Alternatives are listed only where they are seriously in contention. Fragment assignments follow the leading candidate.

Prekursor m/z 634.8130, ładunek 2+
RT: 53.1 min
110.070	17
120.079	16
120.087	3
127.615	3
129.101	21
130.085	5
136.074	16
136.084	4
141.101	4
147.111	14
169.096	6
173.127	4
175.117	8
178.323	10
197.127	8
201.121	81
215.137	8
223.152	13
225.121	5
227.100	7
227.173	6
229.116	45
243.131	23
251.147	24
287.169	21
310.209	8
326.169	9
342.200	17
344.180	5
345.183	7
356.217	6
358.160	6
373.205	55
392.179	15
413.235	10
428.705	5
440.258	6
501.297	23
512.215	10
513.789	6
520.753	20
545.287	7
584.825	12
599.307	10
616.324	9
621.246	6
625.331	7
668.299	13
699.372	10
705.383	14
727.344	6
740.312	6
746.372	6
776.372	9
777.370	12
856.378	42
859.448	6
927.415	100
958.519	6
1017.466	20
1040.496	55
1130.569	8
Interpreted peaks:
147.111,y1
373.205,y3
501.297,y4
705.383,y6
856.378,y7
927.415,y8
1040.496,y9
520.753,y9^2+
229.116,b2
342.200,b3
413.235,b4
621.246,b6
129.101,y1-18
130.085,y1-17
201.121,a2
227.100,internal-PE
227.173,internal-II
120.079,imm(F)
Possible identities:
1) DIIAC(+47.98)GFKPEK	90%
PTMs: trioxidation on C5; Elemental formula: C55H89N13O19S; Precursor mass error: -0.3 ppm; Explained intensity: 57%; Bonds covered: 8 of 10; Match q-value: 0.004; Neutral mass: 1267.611 Da; Order taken from the database: D1-I2, P9-E10

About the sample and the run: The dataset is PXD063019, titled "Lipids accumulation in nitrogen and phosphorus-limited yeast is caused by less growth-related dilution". The study's record names Yarrowia lipolytica and Rhodotorula toruloides. Experimental condition: strain: IFO0880; material: cells; method: label-free data-dependent acquisition, Orbitrap Fusion Lumos. Cleavage enzyme: trypsin. Fragmentation was carried out by HCD.